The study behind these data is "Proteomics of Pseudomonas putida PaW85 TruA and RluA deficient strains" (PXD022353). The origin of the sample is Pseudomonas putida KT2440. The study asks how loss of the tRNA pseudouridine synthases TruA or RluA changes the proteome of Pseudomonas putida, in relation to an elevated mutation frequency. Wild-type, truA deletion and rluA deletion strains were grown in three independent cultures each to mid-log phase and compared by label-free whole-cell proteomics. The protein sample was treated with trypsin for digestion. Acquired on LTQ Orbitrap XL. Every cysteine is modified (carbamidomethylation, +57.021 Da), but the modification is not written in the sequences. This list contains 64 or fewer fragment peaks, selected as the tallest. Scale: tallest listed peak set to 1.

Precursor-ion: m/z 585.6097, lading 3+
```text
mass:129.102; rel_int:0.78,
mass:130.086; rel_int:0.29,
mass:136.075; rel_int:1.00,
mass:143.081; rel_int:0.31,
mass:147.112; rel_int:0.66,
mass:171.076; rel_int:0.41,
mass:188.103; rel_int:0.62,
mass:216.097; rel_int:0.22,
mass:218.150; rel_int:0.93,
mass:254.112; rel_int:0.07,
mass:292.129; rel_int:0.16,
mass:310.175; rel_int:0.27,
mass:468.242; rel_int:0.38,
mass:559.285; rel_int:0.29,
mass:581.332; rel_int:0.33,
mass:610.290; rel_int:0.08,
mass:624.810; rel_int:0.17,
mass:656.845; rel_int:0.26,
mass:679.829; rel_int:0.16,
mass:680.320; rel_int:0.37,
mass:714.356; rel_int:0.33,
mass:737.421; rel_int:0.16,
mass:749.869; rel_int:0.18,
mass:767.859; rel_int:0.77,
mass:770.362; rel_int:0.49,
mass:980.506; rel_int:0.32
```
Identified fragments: 147.112 y1, 310.175 y2, 468.242 y4, 581.332 y5, 737.421 y7, 980.506 y9, 559.285 y10^2, 624.810 y11^2, 770.362 y13^2, 216.097 b2, 129.102 y1-H2O, 130.086 y1-NH3, 679.829 y12-H2O^2, 680.320 y12-NH3^2, 188.103 a2, 292.129 int. YQ, 136.075 imm Y
Assignment: NTYQMHNEGVLSAYK (prob. 99%)
Molecular formula: C76H115N21O25S | Error: -1.2 ppm | Matched intensity: 67% | Order not shown by the fragments: N1-T2, Y3-Q4, N7-E8, G9-V10, S12-A13